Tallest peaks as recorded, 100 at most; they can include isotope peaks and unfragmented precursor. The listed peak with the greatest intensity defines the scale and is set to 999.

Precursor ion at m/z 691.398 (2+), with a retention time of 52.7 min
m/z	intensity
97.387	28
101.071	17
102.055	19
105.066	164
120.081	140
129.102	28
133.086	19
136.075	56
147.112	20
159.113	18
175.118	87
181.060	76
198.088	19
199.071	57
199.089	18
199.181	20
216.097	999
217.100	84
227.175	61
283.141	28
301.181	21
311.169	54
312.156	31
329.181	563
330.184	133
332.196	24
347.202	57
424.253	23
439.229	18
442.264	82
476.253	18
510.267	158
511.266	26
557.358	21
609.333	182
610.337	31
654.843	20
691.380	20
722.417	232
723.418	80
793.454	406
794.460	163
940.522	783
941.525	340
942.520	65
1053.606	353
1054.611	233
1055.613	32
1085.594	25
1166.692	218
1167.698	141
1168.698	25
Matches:
1. SQLLFAIVYTAR (prob. 0.99)
Modified residues: none
Calculated monoisotopic mass: 1380.7765 Da
Intensity explained: 90%
Cleavages seen: 9 of 11
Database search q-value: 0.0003
Precursor neutral mass: 1380.781 Da
Ion assignments: y1 +R (175.12), y3 +TA (347.20), y4 +Y (510.27), y5 +V (609.33), y6 +I (722.42), y7 +A (793.45), y8 +F (940.52), y9 +L (1053.61), y10 +L (1166.69), b2 +SQ (216.10), b3 +L (329.18), b4 +L (442.26), b2-H2O (198.09), b2-NH3 (199.07), b3-H2O (311.17), b3-NH3 (312.16), b4-H2O (424.25), internal LL-CO (199.18), internal LL (227.18), internal LFA (332.20), immonium Q (101.07), immonium F (120.08), immonium Y (136.08), b2 isotope (217.10), b3 isotope (330.18), y4 isotope (511.27), y5 isotope (610.34), y6 isotope (723.42), y7 isotope (794.46), y8 isotope (941.53), y9 isotope (1054.61), y9 2nd isotope (1055.61), y10 isotope (1167.70), y10 2nd isotope (1168.70)

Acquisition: The proteins were cleaved with trypsin. Run on Q Exactive Plus.